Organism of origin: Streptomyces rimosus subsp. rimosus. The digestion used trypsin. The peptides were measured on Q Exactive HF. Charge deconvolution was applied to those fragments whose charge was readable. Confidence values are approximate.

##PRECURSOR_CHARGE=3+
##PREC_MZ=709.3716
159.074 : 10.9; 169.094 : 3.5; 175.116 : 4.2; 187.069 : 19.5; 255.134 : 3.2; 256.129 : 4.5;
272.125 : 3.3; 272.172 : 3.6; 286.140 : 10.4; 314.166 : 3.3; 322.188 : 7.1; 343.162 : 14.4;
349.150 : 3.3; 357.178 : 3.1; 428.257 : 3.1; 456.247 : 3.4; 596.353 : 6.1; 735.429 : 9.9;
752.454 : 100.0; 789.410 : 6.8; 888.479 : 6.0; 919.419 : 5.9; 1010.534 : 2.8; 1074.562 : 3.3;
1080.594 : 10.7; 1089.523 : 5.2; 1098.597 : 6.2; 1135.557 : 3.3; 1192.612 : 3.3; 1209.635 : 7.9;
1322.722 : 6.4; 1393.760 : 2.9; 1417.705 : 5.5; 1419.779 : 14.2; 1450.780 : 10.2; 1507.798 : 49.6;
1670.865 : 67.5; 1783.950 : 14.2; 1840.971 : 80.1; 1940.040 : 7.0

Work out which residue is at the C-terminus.
Arginine, i.e. R.

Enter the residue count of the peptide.
It contains 21 residues.

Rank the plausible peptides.
1. DAVGLYGGAIEAAADPQVRPR | 99%

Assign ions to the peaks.
272.125 (int. EAA); 272.172 (y2); 286.140 (b3); 343.162 (b4); 349.150 (int. YGGA); 456.247 (b5); 735.429 (y6-NH3); 752.454 (y6); 1080.594 (y10); 1192.612 (y11-NH3); 1209.635 (y11); 1322.722 (y12); 1393.760 (y13); 1450.780 (y14); 1507.798 (y15); 1670.865 (y16); 1783.950 (y17); 1840.971 (y18); 1940.040 (y19)

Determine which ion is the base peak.
That peak, m/z 752.454, is y6: the last 6 residues (PQVRPR), charge 1+.

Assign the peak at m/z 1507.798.
m/z 1507.798: y15, the last 15 residues (GGAIEAAADPQVRPR), charge 1+.

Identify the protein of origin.
27 kDa antigen Cfp30B (SRIMR7_36310, A0ABY3ZE21), residues 192 to 212.